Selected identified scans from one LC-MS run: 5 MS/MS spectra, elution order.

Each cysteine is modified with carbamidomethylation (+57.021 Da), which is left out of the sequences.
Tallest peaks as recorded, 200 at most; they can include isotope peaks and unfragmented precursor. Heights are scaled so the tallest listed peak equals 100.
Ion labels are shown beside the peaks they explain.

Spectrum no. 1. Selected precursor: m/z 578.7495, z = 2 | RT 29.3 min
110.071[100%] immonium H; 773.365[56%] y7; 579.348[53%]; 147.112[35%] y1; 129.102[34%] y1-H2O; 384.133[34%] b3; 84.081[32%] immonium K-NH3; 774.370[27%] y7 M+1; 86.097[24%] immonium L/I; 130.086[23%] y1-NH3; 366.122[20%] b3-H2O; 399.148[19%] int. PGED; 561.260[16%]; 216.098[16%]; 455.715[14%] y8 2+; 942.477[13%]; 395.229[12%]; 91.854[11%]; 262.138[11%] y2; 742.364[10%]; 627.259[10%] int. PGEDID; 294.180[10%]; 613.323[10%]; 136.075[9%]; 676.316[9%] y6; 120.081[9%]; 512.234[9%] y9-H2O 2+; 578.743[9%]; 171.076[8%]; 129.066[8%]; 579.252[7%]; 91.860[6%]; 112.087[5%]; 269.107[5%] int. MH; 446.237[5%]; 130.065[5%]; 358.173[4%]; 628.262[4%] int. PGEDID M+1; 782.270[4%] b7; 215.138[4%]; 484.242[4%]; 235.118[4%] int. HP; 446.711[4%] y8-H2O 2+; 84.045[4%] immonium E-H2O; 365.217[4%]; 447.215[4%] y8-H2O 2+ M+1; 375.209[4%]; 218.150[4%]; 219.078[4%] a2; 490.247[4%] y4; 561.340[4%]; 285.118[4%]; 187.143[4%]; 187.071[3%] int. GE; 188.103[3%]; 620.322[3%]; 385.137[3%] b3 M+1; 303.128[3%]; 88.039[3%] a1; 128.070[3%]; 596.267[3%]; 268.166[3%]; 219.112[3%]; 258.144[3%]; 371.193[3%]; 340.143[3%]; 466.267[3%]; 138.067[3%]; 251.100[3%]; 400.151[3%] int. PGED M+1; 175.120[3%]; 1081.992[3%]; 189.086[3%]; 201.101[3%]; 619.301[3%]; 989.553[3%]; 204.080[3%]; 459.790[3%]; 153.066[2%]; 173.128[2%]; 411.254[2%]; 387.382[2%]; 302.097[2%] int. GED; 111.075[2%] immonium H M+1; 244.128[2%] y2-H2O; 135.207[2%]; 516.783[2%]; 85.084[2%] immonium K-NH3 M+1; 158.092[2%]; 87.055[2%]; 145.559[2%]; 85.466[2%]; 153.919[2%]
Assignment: DMHPGEDIDK, probability 0.99

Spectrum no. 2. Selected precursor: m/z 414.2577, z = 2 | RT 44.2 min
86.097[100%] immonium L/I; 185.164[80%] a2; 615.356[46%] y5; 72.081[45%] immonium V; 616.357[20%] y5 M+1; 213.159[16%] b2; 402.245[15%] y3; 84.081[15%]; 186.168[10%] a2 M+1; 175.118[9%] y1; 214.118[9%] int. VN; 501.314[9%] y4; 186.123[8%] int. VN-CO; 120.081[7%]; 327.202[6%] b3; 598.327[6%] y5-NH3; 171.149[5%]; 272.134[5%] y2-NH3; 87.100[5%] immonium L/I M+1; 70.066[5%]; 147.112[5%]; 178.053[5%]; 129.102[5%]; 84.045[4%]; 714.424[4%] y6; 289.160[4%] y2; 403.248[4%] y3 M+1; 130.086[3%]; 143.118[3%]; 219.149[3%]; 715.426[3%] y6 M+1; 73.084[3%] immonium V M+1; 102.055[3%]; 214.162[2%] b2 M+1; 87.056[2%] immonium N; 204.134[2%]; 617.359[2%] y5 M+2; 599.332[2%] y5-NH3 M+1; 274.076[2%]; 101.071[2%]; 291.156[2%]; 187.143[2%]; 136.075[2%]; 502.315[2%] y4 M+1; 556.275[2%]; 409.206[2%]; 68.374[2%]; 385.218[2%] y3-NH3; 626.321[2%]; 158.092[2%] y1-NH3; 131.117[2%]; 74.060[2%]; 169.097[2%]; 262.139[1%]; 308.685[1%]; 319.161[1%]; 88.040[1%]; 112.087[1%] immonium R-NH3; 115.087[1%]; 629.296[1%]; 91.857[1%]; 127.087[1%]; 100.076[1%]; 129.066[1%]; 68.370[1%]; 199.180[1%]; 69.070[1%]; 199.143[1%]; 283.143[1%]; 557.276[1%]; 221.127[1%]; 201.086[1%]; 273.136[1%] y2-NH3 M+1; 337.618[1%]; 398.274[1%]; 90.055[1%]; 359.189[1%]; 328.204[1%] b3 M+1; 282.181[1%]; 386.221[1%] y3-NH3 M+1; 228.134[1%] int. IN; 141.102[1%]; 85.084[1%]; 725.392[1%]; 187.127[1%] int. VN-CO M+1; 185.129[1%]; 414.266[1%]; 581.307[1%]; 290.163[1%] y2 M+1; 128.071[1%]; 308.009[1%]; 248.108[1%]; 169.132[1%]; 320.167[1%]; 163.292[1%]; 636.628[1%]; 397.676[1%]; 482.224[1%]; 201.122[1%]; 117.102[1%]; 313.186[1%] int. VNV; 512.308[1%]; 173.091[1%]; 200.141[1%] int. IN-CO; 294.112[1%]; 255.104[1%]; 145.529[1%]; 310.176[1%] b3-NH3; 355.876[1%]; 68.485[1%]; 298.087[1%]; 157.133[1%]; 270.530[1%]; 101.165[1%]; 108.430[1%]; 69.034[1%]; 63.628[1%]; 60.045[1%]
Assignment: LVNVINR, probability 0.99

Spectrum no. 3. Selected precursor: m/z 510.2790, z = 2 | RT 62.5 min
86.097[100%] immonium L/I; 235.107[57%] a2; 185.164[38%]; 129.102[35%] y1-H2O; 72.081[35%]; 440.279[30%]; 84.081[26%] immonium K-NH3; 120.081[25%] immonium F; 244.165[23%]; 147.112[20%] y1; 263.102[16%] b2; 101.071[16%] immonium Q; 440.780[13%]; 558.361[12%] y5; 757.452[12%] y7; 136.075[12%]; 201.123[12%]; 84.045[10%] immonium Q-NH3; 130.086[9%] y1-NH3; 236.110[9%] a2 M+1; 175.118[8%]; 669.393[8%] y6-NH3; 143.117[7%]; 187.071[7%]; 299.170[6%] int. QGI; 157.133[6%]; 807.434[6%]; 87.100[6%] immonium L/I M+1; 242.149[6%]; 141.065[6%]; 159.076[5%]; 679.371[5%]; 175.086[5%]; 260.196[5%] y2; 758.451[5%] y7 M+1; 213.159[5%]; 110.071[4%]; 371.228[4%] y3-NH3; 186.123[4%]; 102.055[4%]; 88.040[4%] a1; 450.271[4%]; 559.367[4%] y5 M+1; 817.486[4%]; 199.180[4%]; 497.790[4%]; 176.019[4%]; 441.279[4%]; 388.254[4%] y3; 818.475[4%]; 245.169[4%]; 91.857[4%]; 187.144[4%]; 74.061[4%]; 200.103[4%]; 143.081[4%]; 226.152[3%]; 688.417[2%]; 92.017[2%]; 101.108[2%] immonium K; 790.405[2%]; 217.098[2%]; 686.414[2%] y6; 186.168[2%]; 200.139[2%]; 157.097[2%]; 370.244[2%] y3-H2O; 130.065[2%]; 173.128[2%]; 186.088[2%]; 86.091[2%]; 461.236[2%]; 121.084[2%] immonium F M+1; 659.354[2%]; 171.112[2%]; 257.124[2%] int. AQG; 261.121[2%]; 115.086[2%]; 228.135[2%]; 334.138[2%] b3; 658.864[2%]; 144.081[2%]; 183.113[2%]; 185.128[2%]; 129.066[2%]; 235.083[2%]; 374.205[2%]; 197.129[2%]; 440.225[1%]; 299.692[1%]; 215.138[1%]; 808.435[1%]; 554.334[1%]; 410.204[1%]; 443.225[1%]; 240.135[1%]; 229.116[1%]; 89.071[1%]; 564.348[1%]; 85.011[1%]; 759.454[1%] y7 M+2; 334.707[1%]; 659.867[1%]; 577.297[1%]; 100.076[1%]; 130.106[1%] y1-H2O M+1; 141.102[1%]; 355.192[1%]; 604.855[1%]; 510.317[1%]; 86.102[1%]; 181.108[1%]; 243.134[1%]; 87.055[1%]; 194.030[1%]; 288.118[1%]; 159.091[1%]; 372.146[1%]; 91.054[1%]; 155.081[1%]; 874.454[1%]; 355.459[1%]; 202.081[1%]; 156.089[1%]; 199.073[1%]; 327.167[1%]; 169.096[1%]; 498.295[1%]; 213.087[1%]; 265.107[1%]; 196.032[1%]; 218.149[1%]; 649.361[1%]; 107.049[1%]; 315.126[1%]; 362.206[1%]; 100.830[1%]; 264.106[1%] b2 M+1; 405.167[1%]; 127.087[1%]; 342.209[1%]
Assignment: DFAQGIQLK, probability 0.99

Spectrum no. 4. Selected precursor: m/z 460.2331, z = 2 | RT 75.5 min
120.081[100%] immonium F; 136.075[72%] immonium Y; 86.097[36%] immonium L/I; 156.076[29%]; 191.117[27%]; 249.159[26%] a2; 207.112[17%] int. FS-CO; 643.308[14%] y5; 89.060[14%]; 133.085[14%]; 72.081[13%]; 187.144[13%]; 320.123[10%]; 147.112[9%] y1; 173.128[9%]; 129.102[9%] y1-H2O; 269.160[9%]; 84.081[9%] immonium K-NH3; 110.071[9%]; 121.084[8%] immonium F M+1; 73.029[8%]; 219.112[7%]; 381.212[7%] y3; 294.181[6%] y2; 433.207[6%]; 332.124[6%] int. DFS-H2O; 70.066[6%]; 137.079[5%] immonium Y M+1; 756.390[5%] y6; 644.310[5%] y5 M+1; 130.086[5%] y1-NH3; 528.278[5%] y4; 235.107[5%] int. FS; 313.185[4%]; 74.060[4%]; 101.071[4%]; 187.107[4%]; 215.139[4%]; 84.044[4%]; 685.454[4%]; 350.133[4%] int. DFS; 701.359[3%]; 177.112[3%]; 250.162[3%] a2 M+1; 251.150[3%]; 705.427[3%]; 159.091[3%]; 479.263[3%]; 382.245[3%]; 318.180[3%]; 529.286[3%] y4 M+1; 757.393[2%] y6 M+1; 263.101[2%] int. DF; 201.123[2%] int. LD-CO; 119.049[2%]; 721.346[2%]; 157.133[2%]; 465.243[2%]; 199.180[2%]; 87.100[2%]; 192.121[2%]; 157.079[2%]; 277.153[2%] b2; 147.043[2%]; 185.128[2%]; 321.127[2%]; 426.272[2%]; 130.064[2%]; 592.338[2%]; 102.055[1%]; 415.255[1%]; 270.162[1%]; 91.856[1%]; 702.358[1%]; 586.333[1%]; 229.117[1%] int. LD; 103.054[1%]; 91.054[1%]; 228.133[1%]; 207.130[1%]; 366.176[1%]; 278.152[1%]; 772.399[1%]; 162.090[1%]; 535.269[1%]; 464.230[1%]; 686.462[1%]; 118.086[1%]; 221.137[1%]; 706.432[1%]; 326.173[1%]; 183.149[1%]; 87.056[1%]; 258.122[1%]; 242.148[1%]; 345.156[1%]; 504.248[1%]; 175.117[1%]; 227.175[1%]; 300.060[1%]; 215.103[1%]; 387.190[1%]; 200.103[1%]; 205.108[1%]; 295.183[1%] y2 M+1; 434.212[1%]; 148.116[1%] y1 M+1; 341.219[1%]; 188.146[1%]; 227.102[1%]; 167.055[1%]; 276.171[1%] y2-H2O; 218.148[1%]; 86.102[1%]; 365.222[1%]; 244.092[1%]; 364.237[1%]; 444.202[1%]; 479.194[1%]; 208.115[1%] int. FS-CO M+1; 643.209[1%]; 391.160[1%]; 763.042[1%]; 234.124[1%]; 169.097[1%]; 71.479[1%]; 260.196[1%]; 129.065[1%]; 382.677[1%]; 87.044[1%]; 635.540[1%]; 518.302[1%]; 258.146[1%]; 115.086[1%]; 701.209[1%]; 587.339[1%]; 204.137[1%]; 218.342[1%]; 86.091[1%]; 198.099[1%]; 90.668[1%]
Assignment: YLDFSFK, probability 0.90

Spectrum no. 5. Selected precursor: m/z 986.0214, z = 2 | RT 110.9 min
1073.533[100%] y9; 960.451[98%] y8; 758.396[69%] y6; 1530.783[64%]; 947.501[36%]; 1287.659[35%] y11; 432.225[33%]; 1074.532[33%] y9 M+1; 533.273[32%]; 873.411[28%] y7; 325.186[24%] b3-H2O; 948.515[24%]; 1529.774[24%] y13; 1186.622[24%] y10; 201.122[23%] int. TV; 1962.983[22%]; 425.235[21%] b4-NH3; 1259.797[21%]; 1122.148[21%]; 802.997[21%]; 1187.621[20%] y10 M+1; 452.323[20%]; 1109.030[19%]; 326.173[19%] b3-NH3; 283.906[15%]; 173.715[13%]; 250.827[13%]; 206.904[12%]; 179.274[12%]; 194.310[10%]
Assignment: LQTVLETLLSDVNQNQR, probability 0.90

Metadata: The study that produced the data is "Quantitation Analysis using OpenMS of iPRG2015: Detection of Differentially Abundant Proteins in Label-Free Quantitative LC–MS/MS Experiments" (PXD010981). The sample was obtained from Saccharomyces cerevisiae. Benchmark study testing how statistical analysis affects the detection of differentially abundant proteins in label-free LC-MS/MS. Four samples with a constant yeast tryptic digest background were spiked with six proteins at different known amounts, and each sample was analysed in three acquisitions. This project holds the OpenMS analysis exported to mzTab. Sample details: strain: S288c (ATCC 204508); material: tryptic digest of whole cells with spiked-in protein digests; spike-in mixture: sample 1. The proteins had been digested by trypsin. Instrument: Q Exactive (fragmentation by HCD).